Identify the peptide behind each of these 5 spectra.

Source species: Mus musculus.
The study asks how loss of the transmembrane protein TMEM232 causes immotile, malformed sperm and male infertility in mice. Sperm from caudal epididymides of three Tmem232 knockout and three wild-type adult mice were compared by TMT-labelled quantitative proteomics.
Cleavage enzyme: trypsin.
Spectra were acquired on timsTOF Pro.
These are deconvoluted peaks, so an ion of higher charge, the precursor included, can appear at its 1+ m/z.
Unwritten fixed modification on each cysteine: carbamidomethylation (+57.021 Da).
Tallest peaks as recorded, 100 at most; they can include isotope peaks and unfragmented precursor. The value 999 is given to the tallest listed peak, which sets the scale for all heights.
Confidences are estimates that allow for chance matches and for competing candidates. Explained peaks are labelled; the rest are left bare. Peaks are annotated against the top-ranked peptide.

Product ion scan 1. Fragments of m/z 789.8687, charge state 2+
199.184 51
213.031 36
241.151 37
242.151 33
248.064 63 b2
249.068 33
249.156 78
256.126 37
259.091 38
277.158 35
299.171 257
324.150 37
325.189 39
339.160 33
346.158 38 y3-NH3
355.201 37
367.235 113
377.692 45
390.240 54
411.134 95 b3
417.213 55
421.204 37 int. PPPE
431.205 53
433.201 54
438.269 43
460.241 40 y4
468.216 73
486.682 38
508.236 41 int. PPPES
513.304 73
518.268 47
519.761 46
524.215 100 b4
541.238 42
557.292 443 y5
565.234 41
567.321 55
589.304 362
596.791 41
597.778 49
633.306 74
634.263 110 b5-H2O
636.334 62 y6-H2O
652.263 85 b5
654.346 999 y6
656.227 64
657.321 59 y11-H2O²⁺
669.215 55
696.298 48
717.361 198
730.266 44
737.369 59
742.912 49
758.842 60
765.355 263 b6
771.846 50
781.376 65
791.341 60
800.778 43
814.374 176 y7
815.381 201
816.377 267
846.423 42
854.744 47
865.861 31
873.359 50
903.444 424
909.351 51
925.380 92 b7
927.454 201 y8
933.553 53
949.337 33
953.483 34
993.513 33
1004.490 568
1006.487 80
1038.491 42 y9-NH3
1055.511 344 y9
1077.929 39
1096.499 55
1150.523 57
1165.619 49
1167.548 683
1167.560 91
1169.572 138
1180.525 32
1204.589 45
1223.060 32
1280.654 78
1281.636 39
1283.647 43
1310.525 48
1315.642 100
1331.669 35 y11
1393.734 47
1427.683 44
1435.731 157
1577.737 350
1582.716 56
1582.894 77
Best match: SCYLQLCPPPESK (firm, 99%)

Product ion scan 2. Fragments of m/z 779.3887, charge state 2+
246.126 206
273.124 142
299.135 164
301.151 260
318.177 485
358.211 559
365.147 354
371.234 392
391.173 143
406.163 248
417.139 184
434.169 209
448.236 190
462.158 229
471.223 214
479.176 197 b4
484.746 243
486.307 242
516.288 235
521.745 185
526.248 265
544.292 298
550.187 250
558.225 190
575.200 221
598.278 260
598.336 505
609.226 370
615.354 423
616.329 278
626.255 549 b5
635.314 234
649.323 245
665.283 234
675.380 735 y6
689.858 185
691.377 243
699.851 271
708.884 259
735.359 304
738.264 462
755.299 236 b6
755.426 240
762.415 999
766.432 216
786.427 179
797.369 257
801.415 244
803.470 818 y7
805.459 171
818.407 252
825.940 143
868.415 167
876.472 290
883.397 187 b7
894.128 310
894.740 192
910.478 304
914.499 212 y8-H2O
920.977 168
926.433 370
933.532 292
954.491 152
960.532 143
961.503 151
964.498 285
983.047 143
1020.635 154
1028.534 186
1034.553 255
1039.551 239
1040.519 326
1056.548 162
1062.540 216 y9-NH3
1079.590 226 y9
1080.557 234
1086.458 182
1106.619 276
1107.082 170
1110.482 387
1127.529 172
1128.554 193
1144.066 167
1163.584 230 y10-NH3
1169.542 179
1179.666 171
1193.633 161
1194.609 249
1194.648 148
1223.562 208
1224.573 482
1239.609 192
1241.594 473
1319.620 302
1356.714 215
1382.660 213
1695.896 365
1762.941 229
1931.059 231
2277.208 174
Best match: FDDTFEKNLSSVR (good, 85%)

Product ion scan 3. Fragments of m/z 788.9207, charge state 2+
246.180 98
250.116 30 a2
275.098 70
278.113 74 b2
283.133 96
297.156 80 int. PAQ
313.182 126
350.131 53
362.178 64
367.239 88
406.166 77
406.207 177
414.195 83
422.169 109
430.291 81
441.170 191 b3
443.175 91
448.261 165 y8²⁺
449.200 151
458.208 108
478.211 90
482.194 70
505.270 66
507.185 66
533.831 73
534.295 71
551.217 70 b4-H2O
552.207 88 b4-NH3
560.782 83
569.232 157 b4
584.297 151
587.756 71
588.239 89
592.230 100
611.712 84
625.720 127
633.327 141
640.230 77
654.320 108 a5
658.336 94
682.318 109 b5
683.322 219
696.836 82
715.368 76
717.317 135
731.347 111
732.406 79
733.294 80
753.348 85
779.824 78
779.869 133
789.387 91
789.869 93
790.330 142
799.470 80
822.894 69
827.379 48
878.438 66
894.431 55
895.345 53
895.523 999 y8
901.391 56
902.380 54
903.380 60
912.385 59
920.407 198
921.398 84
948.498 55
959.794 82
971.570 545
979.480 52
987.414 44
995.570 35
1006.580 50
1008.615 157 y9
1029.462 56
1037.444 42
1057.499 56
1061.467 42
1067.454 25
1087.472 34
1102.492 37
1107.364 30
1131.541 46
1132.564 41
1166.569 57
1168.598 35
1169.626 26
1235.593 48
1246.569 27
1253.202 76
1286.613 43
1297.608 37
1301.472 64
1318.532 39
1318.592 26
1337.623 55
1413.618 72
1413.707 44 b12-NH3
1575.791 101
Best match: YNYQIPAQIPELK (good, 90%)

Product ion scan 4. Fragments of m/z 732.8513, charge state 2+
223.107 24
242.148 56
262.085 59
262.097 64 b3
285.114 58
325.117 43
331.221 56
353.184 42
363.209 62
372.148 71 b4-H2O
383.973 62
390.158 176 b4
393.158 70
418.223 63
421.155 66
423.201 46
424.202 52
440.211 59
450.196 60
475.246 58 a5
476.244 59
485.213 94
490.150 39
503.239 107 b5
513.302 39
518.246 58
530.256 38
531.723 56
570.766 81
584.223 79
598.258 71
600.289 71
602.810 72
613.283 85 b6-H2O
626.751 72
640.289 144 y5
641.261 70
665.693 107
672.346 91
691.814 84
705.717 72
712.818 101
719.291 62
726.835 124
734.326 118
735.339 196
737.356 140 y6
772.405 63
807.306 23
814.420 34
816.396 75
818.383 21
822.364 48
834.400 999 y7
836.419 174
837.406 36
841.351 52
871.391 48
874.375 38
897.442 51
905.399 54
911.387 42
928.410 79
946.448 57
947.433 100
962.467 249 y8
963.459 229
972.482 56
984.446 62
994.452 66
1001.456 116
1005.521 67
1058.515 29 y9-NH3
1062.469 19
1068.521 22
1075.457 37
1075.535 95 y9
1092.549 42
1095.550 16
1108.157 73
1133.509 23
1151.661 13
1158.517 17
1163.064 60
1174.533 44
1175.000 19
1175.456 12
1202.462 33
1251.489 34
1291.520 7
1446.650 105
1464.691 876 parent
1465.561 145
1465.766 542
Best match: SSSQIQPPPCHAR (good, 90%)

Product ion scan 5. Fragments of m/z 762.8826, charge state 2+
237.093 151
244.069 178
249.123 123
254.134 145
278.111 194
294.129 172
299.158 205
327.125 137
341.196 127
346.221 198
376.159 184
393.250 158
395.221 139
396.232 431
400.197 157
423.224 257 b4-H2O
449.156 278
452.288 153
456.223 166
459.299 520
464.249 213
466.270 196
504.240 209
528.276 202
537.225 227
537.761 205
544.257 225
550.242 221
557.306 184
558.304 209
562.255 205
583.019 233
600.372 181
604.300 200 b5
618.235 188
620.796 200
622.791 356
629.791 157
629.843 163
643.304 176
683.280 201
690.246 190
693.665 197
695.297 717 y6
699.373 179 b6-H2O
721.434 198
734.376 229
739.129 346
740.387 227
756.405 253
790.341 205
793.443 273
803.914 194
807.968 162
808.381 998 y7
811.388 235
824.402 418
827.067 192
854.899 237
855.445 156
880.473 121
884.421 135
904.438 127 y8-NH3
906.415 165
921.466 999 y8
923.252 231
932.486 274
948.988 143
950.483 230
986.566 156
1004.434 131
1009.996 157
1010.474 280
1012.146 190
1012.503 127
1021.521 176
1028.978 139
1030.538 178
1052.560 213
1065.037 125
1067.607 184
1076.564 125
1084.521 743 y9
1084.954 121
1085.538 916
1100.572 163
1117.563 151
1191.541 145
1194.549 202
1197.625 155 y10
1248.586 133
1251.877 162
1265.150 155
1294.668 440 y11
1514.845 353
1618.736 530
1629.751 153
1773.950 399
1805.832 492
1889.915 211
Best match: ETPLYILCTAGMR (firm, 99%)